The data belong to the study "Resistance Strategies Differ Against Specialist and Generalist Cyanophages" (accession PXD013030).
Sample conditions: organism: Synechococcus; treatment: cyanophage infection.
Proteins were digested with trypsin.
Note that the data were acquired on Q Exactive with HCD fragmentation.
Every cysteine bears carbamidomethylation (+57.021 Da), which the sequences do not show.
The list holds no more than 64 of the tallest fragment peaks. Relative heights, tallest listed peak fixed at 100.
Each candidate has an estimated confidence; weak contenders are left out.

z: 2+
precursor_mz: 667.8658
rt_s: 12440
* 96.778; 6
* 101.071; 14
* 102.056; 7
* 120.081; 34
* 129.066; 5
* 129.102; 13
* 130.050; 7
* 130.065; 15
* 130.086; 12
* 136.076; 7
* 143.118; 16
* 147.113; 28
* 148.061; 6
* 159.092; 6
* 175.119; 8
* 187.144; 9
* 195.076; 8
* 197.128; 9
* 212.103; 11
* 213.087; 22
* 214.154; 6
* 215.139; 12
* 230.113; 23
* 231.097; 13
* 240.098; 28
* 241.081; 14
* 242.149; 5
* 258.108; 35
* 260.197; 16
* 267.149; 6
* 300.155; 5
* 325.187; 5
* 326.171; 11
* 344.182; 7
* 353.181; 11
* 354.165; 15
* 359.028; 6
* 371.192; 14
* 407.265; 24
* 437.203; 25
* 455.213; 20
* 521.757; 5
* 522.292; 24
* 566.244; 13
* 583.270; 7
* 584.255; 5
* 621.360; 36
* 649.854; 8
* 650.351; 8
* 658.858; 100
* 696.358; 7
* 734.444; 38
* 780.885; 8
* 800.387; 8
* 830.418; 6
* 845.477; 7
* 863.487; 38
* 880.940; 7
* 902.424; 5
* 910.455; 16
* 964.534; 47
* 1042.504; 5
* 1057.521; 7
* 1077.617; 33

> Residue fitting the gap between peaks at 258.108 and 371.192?
Gap of 113.084 observed, consistent with residue mass 113.084 for leucine or isoleucine (L/I).

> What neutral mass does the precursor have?
The m/z less the proton mass (1.00728), all multiplied by 2, is 1333.717 Da.

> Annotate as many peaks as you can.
[(147.113, "y1 +K"), (260.197, "y2 +L"), (407.265, "y3 +F"), (522.292, "y4 +D"), (621.360, "y5 +V"), (734.444, "y6 +I"), (863.487, "y7 +E"), (964.534, "y8 +T"), (1077.617, "y9 +L"), (258.108, "b2 +QE"), (371.192, "b3 +L"), (129.102, "y1-H2O"), (130.086, "y1-NH3"), (845.477, "y7-H2O"), (240.098, "b2-H2O"), (241.081, "b2-NH3"), (353.181, "b3-H2O"), (354.165, "b3-NH3"), (455.213, "b4-NH3"), (583.270, "b5-H2O"), (584.255, "b5-NH3"), (696.358, "b6-H2O"), (910.455, "b8-H2O"), (1057.521, "b9-H2O"), (101.071, "a1"), (230.113, "a2"), (658.858, "precursor-H2O^2"), (187.144, "internal LT-CO"), (197.128, "internal LT-H2O"), (213.087, "internal TE-H2O"), (215.139, "internal LT"), (231.097, "internal TE"), (326.171, "internal ELT-H2O"), (344.182, "internal ELT"), (102.056, "E immonium"), (120.081, "F immonium")]

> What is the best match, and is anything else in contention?
QELTEIVDFLK
Est. probability: 99%
Runners-up: n/a

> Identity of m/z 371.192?
The signal at m/z 371.192 is annotated b3: the first 3 residues (QEL), charge 1+.

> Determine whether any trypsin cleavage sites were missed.
No.